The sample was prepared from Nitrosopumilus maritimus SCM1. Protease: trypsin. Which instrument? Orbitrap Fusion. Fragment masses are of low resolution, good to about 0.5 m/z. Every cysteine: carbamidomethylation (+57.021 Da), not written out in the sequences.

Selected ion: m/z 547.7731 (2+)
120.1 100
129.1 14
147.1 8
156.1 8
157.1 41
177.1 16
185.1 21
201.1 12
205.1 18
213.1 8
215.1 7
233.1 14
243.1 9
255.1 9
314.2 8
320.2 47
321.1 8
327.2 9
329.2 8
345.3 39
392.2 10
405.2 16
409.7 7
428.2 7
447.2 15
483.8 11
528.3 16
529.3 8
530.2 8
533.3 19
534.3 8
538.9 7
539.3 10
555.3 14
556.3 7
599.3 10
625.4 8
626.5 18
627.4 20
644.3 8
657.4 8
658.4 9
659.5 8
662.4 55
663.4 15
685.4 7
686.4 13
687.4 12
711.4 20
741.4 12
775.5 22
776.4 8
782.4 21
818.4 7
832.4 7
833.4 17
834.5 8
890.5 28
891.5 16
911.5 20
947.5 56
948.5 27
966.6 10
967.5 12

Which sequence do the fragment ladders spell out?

At charge 2+, a precursor m/z of 547.7731 gives a neutral mass of 1093.532 Da.

y-ion series, C-terminus onward, starting at 19.018 (water plus a proton):
y1 147.1: +128.1 = K/Q
y3 345.3: +198.2 = tentatively P + T, or V + V, order unknown
y5 533.3: +188.0 = tentatively G + M, or S + T, order unknown
y6 662.4: +129.1 = E
y7 775.5: +113.1 = L/I
y8 890.5: +115.0 = D
y9 947.5: +57.0 = G
Subtract the last y ion from the whole peptide (MH+): 147.0 = F

b series from the N-terminal end, starting value H+ (1.007):
b2 205.1: +204.1 = tentatively F + G, or G + M(+15.99), order unknown
b3 320.2: +115.1 = D

The steps fix FGDLE[188.0 Da][198.2 Da](K/Q), where a mass stands for residues that they leave open. I and L are not distinguished.

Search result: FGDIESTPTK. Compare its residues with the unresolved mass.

Gap 188.0 -> ST (188.080)
Gap 198.2 -> PT (198.100)
The whole peptide comes to 1093.529 Da, against 1093.532 measured.

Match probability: 0.99
Explained peaks: 947.5: y9, 662.4: y6, 320.2: b3, 345.3: y3, 890.5: y8, 775.5: y7, 533.3: y5, 205.1: b2, 405.2: a4, 177.1: a2, 891.5: y8 isotope, 663.4: y6 isotope, 129.1: y1-H2O, 644.3: y6-H2O, 776.4: y7 isotope, 147.1: y1, 538.9: precursor-H2O 2+, 428.2: y4-H2O